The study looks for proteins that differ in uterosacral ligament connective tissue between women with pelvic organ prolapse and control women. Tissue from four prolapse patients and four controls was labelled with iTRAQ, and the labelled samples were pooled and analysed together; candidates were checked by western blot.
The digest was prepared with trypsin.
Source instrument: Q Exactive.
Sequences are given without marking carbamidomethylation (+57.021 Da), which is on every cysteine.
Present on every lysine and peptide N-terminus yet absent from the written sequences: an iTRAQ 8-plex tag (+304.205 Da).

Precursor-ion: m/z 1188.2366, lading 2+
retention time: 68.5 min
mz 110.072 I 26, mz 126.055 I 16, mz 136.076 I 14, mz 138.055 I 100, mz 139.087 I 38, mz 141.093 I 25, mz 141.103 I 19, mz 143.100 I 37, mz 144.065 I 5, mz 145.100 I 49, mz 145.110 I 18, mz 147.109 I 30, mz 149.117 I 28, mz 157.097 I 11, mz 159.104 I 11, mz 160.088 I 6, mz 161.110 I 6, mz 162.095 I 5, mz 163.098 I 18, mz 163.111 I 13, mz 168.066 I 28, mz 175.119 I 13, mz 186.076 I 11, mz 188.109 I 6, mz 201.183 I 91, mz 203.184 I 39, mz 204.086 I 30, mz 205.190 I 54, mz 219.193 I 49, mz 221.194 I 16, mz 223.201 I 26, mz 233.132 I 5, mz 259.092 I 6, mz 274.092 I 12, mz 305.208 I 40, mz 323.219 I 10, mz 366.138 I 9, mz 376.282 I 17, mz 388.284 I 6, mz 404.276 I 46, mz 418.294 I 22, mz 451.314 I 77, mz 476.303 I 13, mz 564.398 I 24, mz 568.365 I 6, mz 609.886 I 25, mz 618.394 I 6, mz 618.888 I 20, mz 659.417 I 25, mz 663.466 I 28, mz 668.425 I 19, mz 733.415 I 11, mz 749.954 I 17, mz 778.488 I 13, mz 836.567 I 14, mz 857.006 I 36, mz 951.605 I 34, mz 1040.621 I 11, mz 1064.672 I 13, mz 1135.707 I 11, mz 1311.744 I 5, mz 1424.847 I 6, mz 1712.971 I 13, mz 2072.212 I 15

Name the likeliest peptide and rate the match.
VKDLATVYVDVLK, probability 99%

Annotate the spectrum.
y1 451.314, y2 564.398, y3 663.466, y4 778.488, y6 1040.621, y10 1424.847, b1 404.276, b2 836.567, b3 951.605, b4 1064.672, b5 1135.707, b6^2 618.888, b7^2 668.425, b8^2 749.954, b10 1712.971, b10^2 857.006, b6-18^2 609.886, b7-18^2 659.417, a1 376.282, imm Y 136.076, intact tag 305.208

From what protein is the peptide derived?
Apolipoprotein A-I (APOA1, P02647), residues 35 to 47.